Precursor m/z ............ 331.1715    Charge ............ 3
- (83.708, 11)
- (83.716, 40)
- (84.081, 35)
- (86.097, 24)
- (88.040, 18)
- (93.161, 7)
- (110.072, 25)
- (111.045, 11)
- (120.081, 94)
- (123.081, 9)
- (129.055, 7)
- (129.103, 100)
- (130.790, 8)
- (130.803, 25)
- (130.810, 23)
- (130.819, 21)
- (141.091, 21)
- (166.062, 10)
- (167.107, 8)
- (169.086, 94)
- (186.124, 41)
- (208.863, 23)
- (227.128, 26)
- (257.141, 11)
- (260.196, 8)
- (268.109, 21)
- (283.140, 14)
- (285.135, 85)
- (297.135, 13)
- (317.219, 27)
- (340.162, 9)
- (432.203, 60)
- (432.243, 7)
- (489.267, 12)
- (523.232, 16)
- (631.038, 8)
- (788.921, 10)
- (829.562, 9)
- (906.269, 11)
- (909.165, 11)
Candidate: FHFAGDGKL - 0.99
Modified residues: none
Molecular formula: C47H66N12O12
Share of listed intensity explained: 40%
Precursor neutral mass: 990.493 Da
Peak assignments:
- (83.708, 11) [?]
- (83.716, 40) [?]
- (84.081, 35) [Imm-K-NH3]
- (86.097, 24) [Imm-L/I]
- (88.040, 18) [Imm-D]
- (93.161, 7) [?]
- (110.072, 25) [Imm-H]
- (111.045, 11) [?]
- (120.081, 94) [Imm-F]
- (123.081, 9) [?]
- (129.055, 7) [?]
- (129.103, 100) [?]
- (130.790, 8) [?]
- (130.803, 25) [?]
- (130.810, 23) [?]
- (130.819, 21) [?]
- (141.091, 21) [?]
- (166.062, 10) [?]
- (167.107, 8) [?]
- (169.086, 94) [?]
- (186.124, 41) [?]
- (208.863, 23) [?]
- (227.128, 26) [?]
- (257.141, 11) [a2]
- (260.196, 8) [y2]
- (268.109, 21) [?]
- (283.140, 14) [?]
- (285.135, 85) [b2]
- (297.135, 13) [?]
- (317.219, 27) [y3]
- (340.162, 9) [?]
- (432.203, 60) [b3]
- (432.243, 7) [y4]
- (489.267, 12) [y5]
- (523.232, 16) [?]
- (631.038, 8) [?]
- (788.921, 10) [?]
- (829.562, 9) [?]
- (906.269, 11) [?]
- (909.165, 11) [?]

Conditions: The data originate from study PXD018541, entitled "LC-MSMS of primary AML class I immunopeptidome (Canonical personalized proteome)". Sample species: Homo sapiens. Sample details: material: leukemic blasts; clinical group: acute myeloid leukemia; extract: MHC class I peptides. A protease was not used on the sample before the peptides were measured. Spectrometer: Q Exactive HF.